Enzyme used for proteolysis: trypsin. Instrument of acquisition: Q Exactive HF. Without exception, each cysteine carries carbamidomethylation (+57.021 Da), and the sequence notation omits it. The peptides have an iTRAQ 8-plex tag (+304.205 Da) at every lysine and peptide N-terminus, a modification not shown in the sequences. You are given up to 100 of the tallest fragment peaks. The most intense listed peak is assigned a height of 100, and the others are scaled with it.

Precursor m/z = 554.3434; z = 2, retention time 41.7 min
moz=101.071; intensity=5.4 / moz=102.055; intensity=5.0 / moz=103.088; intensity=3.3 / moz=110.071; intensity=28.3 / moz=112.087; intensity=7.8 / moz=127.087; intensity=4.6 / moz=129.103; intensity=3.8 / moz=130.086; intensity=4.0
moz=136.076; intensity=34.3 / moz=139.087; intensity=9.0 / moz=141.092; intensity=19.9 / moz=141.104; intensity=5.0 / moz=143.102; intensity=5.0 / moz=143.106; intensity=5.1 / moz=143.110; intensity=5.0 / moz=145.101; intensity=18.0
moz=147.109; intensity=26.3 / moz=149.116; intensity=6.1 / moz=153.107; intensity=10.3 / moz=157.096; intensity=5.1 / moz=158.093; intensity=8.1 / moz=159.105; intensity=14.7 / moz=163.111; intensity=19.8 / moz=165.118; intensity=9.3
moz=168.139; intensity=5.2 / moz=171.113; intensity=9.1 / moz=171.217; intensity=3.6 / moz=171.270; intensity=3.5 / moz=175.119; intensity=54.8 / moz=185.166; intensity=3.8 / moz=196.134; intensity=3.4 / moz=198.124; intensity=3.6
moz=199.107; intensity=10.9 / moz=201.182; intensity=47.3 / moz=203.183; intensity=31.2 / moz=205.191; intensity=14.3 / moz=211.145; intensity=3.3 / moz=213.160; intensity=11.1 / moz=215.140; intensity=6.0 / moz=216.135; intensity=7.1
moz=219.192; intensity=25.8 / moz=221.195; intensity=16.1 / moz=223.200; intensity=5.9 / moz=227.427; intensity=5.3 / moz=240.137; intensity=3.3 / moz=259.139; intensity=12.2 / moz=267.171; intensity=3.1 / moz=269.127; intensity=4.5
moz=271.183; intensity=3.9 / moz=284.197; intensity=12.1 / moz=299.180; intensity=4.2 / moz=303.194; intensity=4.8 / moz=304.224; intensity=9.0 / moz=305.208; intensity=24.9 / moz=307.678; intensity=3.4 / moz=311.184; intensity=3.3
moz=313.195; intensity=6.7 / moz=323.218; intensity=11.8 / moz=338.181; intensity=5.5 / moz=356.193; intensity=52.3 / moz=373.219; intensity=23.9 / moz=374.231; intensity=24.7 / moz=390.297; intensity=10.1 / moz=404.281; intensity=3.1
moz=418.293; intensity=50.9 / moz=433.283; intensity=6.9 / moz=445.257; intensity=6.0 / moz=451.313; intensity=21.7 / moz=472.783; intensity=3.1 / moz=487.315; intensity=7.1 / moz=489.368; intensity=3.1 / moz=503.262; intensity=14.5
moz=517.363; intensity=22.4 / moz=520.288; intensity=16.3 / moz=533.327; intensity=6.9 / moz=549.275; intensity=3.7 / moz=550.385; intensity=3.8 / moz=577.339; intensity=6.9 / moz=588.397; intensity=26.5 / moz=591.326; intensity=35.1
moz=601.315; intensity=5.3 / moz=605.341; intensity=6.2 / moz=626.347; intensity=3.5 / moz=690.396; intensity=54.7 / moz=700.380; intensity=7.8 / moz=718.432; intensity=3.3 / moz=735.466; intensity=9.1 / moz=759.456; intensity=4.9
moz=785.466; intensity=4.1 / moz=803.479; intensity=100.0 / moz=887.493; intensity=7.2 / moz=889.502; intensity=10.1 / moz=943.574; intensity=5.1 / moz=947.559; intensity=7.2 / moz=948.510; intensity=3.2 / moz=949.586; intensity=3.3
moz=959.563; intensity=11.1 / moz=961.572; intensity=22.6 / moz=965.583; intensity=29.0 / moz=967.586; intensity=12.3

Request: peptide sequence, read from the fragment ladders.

A neutral mass of 1106.672 Da follows from the precursor at m/z 554.3434 with charge 2+.

y ions read from the C-terminal end; the starting point is water plus a proton (19.018):
y1 175.119: +156.101 = R
y3 373.219: +198.100 = a gap that fits P + T (order open)
y4 520.288: +147.069 = F
y5 591.326: +71.038 = A
y6 690.396: +99.070 = V
Delta mass, final y ion to intact peptide (MH+): 417.28 = L/I with the terminal +304.21

From the N-terminus, the b series, with one proton (1.007) as its origin:
b1 418.293: +417.286 = L/I with the terminal +304.21
b2 517.363: +99.070 = V
b3 588.397: +71.034 = A
b4 735.466: +147.069 = F
From the end of the b ladder to the whole peptide (MH+, less water): 354.20 = an unread stretch

Partial sequence: LVAF{198.100}R. Mass does not tell L from I, so L stands for either.

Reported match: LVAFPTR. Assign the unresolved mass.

198.100 Da is PT, whose residues add up to 198.100.
The peptide's calculated mass is 1106.675 Da.

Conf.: highly likely, 95%
Peak assignments: 112.087 Imm-R-NH3; 158.093 y1-NH3+; 175.119 y1+; 259.139 y2-NH3+; 356.193 y3-NH3+; 373.219 y3+; 390.297 a1+; 418.293 b1+; 489.368 a2+; 503.262 y4-NH3+; 517.363 b2+; 520.288 y4+; 588.397 b3+; 591.326 y5+; 690.396 y6+; 735.466 b4+